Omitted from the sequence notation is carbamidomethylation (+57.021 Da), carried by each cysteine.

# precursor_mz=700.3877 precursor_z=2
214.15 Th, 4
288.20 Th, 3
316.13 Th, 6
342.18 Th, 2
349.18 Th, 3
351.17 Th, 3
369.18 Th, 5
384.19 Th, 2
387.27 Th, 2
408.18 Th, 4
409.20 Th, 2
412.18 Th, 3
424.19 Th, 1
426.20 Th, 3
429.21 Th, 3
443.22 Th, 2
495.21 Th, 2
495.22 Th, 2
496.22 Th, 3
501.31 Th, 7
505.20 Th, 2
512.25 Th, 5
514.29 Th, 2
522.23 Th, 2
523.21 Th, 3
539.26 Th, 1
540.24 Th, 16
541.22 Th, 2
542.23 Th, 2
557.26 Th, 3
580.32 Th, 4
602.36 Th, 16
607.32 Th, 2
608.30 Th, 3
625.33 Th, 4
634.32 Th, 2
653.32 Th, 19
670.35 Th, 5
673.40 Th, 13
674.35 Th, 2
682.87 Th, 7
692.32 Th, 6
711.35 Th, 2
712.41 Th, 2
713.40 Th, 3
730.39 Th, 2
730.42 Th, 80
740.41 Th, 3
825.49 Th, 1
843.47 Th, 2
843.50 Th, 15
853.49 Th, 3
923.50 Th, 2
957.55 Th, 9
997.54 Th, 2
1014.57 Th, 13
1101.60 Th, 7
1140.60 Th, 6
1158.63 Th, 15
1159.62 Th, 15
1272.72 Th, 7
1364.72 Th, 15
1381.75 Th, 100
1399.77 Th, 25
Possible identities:
  QIGSGNIGATNVLR, 99%
Modifications: none
Calculated monoisotopic mass: 1398.7579 Da
Matched intensity: 57%
Stretches of unproven order: Q1-I2, L13-R14
Matched peaks:
ion	m/z
y7	730.42
p	1399.77
b7-NH3	653.32
y5	602.36
b6-NH3	540.24
y12 13C	1159.62
y8	843.50
y12	1158.63
y10	1014.57
y6	673.40
y9	957.55
y4	501.31
y11	1101.60
y12-H2O	1140.60
b7	670.35
b4-NH3	369.18
a2	214.15
b6	557.26
y2	288.20
b5-NH3	426.20
y7-NH3	713.40
y10-NH3	997.54
y3	387.27
b5	443.22
y7-H2O	712.41
b6-H2O	539.26
y8-H2O	825.49

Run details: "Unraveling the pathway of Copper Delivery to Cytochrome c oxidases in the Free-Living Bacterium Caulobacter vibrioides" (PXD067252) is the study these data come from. The origin of the sample is Caulobacter vibrioides NA1000. The sample: strain: NA1000; material: whole cells. The proteins had been digested by trypsin. Spectra from timsTOF Pro.